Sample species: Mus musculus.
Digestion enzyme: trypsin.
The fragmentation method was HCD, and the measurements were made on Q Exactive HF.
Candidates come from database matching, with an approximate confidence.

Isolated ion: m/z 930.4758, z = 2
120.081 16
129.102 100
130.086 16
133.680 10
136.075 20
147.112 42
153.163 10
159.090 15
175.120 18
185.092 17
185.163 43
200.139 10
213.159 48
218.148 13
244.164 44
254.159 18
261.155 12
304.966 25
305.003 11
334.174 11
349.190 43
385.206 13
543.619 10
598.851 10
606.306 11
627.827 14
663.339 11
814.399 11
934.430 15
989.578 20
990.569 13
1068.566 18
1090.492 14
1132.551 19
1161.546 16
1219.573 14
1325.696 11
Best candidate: KIGSAELAFEHAAWMAK 99%
Mass error: -1.6 ppm
Explained intensity: 47%
Bond coverage: 8 of 16
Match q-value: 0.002
Protein match: Trafficking protein particle complex subunit 11 (Trappc11, B2RXC1)
Position in protein: 305-321
Protein's organism: Mus musculus
Fragment annotation:
- immonium F, 120.08
- y1-H2O, 129.10
- y1-NH3, 130.09
- y1, 147.11
- immonium W, 159.09
- y2-H2O, 200.14
- y2, 218.15
- y3, 349.19
- int. AELA, 385.21
- y5, 606.31
- b12 2+, 627.83
- b13 2+, 663.34
- y7, 814.40
- y9, 1090.49
- y10, 1161.55
- b13, 1325.70